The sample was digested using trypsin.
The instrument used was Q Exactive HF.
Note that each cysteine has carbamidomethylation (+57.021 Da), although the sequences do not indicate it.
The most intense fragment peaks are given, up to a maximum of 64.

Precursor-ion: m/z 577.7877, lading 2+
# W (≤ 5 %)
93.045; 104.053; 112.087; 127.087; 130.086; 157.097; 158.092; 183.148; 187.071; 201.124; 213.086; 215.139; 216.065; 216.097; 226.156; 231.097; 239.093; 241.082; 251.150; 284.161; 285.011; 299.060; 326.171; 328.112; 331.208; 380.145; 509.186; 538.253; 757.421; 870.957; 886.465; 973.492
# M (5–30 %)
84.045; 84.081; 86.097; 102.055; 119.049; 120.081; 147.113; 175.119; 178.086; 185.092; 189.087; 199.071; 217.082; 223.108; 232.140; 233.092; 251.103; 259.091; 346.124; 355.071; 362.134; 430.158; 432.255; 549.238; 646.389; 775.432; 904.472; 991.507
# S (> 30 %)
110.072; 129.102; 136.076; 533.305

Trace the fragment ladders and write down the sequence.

Given a precursor m/z of 577.7877 and a charge of 2+, the neutral mass equals 1153.561 Da.

From a start of water plus a proton (19.018), the y ions read from the C-terminal end:
y1 175.119: +156.101 = R
y2 232.140: +57.021 = G
y3 331.208: +99.068 = V
y4 432.255: +101.047 = T
y5 533.305: +101.050 = T
y6 646.389: +113.084 = L/I
y7 775.432: +129.043 = E
y8 904.472: +129.040 = E
y9 991.507: +87.035 = S
Mass difference, last y ion to MH+: 163.06 = Y

Take a proton (1.007) as the start and read the b series from the N-terminus:
b2 251.103: +250.096 = tentatively S + Y, order unknown
b3 380.145: +129.042 = E
b4 509.186: +129.041 = E

The sequence assigned to this spectrum is YSEEITTVGR, and its computed mass is 1153.562 Da. Caveat: nothing in these steps tells L from I.

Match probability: 99%
Annotation:
* 136.076 = Imm-Y
* 533.305 = y(5)
* 129.102 = internal VG-CO
* 646.389 = y(6)
* 223.108 = a(2)
* 86.097 = Imm-L/I
* 904.472 = y(8)
* 775.432 = y(7)
* 991.507 = y(9)
* 233.092 = b(2)-H2O
* 251.103 = b(2)
* 432.255 = y(4)
* 175.119 = y(1)
* 232.140 = y(2)
* 217.082 = internal SE
* 102.055 = Imm-E
* 84.045 = Imm-E-H2O
* 346.124 = internal SEE
* 259.091 = internal EE
* 189.087 = internal SE-CO
* 362.134 = b(3)-H2O
* 199.071 = internal SE-H2O
* 157.097 = internal VG
* 886.465 = y(8)-H2O
* 380.145 = b(3)
* 215.139 = internal IT
* 757.421 = y(7)-H2O
* 331.208 = y(3)
* 231.097 = internal EE-CO
* 241.082 = internal EE-H2O
* 328.112 = internal SEE-H2O
* 509.186 = b(4)
* 158.092 = y(1)-NH3
* 201.124 = internal TV
* 112.087 = Imm-R-NH3
* 973.492 = y(9)-H2O